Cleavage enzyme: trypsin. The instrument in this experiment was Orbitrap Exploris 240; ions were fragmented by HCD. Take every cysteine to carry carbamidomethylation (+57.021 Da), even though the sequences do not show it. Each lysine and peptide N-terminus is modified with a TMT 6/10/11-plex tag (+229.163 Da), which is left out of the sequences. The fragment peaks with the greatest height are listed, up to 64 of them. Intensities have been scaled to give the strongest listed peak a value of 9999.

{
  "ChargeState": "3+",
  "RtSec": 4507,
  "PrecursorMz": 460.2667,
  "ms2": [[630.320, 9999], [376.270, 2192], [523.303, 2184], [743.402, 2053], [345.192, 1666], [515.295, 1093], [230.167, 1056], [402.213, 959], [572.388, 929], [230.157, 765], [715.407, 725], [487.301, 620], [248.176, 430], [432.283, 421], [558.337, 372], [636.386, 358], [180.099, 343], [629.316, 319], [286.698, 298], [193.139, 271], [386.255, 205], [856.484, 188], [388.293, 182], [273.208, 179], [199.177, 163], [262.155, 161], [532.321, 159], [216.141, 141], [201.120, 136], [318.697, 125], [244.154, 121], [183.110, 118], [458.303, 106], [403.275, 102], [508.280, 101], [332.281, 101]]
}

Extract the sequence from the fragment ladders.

Precursor (3+) at m/z 460.2667: neutral mass 1377.778 Da.

y ions, from the C-terminus, starting at water plus a proton (19.018):
y1 376.270: +357.252 = K(+229.16)
y2 523.303: +147.033 = M(+15.99)
y3 636.386: +113.083 = L/I
From the end of the y ladder to the whole peptide (MH+): 742.40 = a stretch of undetermined residues

b fragments, read from the N-terminus, starting with one proton (1.007):
b1 345.192: +344.185 = perhaps D, after taking off the terminal +229.16
b2 402.213: +57.021 = G
b3 515.295: +113.082 = L/I
b4 630.320: +115.025 = D
b5 743.402: +113.082 = L/I
b6 856.484: +113.082 = L/I
Gap between the last b ion and the whole peptide (MH+, less water): 504.29 = a gap that may be K(+229.16) + M(+15.99) (this step gives no order)

That gives (344.185 Da)GLDLLM[+15.9949]K; these steps do not settle the rest. Each L may be isoleucine.

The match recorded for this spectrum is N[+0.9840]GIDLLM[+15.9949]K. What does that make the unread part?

[+229.1629]-N[+0.9840] weighs 344.190, for the gap of 344.185.
Total: 1377.794 Da calculated, 1377.778 Da from the precursor.

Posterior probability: 0.99
Marked peaks:
y(2)-CH4SO++	230.157
intact tag	230.167
y(2)++	262.155
y(3)-CH4SO++	286.698
y(3)++	318.697
b(1)	345.192
y(1)	376.270
b(2)	402.213
a(3)	487.301
b(3)	515.295
y(2)	523.303
y(3)-CH4SO	572.388
b(4)	630.320
y(3)	636.386
a(5)	715.407
b(5)	743.402
b(6)	856.484